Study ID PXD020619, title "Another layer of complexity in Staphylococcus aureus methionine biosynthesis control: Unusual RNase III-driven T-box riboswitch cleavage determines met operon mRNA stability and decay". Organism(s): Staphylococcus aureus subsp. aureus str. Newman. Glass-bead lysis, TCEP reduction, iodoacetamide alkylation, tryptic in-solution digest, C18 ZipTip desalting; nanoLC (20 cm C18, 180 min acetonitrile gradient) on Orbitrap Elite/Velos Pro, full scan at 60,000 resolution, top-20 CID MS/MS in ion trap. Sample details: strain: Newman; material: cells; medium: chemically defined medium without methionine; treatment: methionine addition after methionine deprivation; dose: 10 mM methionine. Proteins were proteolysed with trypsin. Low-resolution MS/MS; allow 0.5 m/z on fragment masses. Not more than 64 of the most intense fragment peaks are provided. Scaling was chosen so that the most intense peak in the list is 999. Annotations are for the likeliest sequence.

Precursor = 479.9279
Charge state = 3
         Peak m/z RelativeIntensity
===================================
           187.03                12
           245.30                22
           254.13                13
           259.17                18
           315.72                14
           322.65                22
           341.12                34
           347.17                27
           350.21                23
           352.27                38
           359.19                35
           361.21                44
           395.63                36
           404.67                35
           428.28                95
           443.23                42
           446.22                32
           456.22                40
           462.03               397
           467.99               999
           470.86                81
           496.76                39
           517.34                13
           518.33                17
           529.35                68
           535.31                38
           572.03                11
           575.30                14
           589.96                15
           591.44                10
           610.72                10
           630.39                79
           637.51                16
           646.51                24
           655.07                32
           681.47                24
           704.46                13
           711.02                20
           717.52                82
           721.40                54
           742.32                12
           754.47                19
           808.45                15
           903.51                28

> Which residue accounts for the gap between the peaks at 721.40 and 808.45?
Gap: 87.05 | Match: serine (S) | Residue mass: 87.03

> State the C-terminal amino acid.
Lysine, symbol K.

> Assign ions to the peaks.
350.21 [y7-H2O 2+], 352.27 [b7-H2O 2+], 359.19 [y7 2+], 361.21 [b7 2+], 404.67 [b8 2+], 428.28 [y4], 443.23 [y9-H2O 2+], 446.22 [b9-H2O 2+], 496.76 [b10-H2O 2+], 529.35 [y5], 535.31 [b5], 630.39 [y6], 717.52 [y7], 721.40 [b7], 808.45 [b8], 903.51 [y9]

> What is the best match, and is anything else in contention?
QAHVVGESTTPAIK
Estimated probability: 99%
Other candidates: nothing close

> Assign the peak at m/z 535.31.
m/z 535.31: b5, the first 5 residues (QAHVV), charge 1+.

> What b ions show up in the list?
b5, b7 and b8.